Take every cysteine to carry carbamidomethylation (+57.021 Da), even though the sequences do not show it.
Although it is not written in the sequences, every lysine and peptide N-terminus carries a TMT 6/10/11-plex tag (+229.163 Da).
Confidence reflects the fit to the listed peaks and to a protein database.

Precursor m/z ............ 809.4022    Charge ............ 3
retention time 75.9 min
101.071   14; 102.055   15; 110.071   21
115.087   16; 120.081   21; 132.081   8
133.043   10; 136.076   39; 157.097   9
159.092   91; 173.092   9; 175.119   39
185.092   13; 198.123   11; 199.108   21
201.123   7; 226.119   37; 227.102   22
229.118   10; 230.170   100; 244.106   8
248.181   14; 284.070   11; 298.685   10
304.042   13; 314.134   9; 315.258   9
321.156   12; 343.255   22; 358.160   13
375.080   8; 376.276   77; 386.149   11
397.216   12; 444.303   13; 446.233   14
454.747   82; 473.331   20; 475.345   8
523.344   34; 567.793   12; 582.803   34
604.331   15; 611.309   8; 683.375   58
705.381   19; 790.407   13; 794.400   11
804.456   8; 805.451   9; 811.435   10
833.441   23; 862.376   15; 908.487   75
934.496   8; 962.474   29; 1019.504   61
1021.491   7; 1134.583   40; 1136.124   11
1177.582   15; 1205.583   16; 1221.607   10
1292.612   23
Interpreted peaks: Q immonium at 101.07, E immonium at 102.06, F immonium at 120.08, C(cam) immonium at 133.04, internal-SP-CO at 157.10, W immonium at 159.09, internal-SP at 185.09, internal-PQ-CO at 198.12, internal-PE-CO at 199.11, internal-PQ at 226.12, internal-PE at 227.10, intact tag at 230.17, internal-GW at 244.11, internal-SPE at 314.13, a1 at 315.26, b1 at 343.26, y1 at 376.28, internal-PQC at 386.15, b2 at 444.30, y5-NH3 2+ at 446.23, y5 2+ at 454.75, y2 at 523.34, y7 2+ at 567.79, b3 at 604.33, y8 2+ at 611.31, y3 at 683.38, b4 at 705.38, y4-NH3 at 794.40, y4 at 811.44, b5 at 833.44, y5 at 908.49, b6 at 962.47, b7 at 1019.50, y7 at 1134.58, a8 at 1177.58, b8 at 1205.58, y8 at 1221.61, b9 at 1292.61
Proposed sequence: ITCTQEGWSPEPQCFK
Match probability: 99%
Modified residues: only the fixed ones; Precursor mass error: +1.5 ppm; Share of listed intensity explained: 74%; Backbone bonds with an ion: 14 of 15; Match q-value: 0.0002; Residues whose order the peaks leave open: P10-E11

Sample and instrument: The origin of the sample is Canis lupus. Sample details: material: serum. Cleavage enzyme: trypsin. The instrument used was Q Exactive.